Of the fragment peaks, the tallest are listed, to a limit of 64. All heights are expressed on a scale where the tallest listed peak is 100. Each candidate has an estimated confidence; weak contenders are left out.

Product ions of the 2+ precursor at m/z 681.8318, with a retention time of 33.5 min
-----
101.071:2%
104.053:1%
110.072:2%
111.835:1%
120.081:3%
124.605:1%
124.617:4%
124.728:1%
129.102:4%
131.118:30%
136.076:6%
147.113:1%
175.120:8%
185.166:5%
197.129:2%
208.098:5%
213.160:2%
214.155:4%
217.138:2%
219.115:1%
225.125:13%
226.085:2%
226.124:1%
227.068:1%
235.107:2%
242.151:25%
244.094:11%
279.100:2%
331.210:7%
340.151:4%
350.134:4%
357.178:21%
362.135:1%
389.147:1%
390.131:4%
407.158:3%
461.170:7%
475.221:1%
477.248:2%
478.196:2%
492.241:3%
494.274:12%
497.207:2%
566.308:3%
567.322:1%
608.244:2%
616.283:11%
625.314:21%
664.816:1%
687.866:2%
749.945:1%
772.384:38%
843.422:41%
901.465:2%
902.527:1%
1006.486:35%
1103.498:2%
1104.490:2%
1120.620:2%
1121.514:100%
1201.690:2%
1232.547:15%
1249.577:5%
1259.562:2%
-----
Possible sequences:
* LQDYAFMYGVR | 99%
Mods: none
Calculated monoisotopic mass: 1361.6438 Da
Precursor error: +3.8 ppm
Intensity explained: 80%
Bond coverage: 9 of 10
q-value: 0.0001
Source protein: Molybdopterin oxidoreductase Fe4S4 domain-containing protein (SAMN02745219_03253, A0A1M6LVR9)
Protein positions: 111-121
Measured neutral mass: 1361.649 Da
Stretches of unproven order: G9-V10
Peak assignments:
1121.514 y9
843.422 y7
772.384 y6
1006.486 y8
242.151 b2
357.178 b3
625.314 y5
1232.547 y10-NH3
225.125 b2-NH3
494.274 y4
616.283 y10-H2O++
244.094 int. QD
175.120 y1
331.210 y3
136.076 imm. Y
1249.577 y10
214.155 a2
350.134 int. DYA
340.151 b3-NH3
120.081 imm. F
407.158 int. QDY
477.248 y4-NH3
279.100 int. DY
1104.490 y9-NH3
497.207 int. DYAF
478.196 int. QDYA
1103.498 y9-H2O
101.071 imm. Q
235.107 int. YA
104.053 imm. M
219.115 int. AF

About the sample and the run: The sample analysed here came from Desulfofundulus sp. TPOSR. Conditions of this sample: strain: TPOSR (DSM 110707); genome: GCF_011393055.1; material: cells; treatment: lactate (20 mM) as electron donor; time: mid-exponential phase. Proteins were digested with trypsin. How were the spectra acquired? On Orbitrap Exploris 480, using HCD.